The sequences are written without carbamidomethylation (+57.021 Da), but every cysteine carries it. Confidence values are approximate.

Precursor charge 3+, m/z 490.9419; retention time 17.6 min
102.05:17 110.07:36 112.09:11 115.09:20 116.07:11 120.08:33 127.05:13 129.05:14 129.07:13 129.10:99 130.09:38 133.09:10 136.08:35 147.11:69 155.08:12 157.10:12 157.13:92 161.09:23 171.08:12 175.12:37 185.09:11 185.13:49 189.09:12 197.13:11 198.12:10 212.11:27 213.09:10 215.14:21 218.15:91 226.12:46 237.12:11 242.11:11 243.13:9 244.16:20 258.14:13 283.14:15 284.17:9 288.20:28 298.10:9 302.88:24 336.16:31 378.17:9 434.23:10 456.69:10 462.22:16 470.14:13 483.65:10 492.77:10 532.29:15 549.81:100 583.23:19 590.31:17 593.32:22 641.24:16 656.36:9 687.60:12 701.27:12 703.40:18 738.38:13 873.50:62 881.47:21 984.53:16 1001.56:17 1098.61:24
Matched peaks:
y1 +K	147.11
y2 +A	218.15
y4 +ED	462.22
y5 +K	590.31
y6 +L	703.40
y8 +GL	873.50
y9 +Q	1001.56
y10 +P	1098.61
y10^2+	549.81
y11^2+ +S	593.32
b2 +LA	185.13
y1-H2O	129.10
y1-NH3	130.09
y9-NH3	984.53
y9-NH3^2+	492.77
a2	157.13
internal SP-CO	157.10
internal TS-CO	161.09
internal TS-H2O	171.08
internal SP	185.09
internal TS	189.09
internal PQ-CO	198.12
internal PQ	226.12
internal KE	258.14
internal PQG	283.14
Imm-E	102.05
Likeliest peptide: LATSPQGLLKEDAK (0.99)
Chemical formula: C64H111N17O22; Calculated monoisotopic mass: 1469.8090 Da; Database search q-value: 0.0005; Species: Mus musculus

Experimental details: The sample analysed here came from Mus musculus. Recorded for this sample: genotype: wild type; treatment: anti-DBT antibody pull-down. Protein digestion was performed with trypsin. The instrument was Q Exactive, and the fragmentation method was HCD.